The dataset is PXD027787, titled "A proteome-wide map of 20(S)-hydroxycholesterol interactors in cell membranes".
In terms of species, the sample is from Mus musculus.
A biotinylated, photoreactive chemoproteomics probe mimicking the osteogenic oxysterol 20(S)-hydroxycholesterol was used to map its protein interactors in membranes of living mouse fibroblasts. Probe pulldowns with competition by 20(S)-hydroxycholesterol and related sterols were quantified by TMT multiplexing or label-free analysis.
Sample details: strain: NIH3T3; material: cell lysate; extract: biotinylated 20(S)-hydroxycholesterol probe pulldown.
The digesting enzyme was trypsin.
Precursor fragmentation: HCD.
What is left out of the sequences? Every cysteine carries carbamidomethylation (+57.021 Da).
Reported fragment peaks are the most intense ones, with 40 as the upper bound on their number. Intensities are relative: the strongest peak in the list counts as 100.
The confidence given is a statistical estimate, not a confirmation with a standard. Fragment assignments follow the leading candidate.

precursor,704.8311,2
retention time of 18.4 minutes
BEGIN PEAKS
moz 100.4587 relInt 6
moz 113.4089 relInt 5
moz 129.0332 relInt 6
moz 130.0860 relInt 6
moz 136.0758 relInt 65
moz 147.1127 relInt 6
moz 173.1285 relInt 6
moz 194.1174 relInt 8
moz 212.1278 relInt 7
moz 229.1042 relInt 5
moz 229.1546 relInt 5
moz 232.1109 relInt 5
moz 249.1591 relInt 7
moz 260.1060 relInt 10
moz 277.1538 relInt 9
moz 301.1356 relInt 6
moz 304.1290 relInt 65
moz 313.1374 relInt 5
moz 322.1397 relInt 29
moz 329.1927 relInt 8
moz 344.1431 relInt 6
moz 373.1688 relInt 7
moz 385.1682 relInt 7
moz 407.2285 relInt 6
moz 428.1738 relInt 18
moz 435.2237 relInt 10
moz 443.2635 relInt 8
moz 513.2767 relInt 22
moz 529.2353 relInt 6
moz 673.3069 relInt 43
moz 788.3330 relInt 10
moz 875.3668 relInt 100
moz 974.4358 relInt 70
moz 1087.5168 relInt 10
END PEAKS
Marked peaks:
ion	m/z
y3	329.19
y5	513.28
y6	673.31
y7	788.33
y8	875.37
y9	974.44
y10	1087.52
b3	322.14
b4	435.22
b3-H2O	304.13
a4	407.23
int(YL-CO)	249.16
int(YL)	277.15
immonium Y	136.08
Plausible peptides:
- GTYLVSDCPSPGR [99%]
Modified residues: only the fixed ones
Molecular formula: C59H93N17O21S
Precursor error: +1.7 ppm
Matched intensity: 77%
Bonds covered: 7 of 12
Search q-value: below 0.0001
Organism: Mus musculus
Residues the ladder does not order: G1-Y3, P9-S10, P11-R13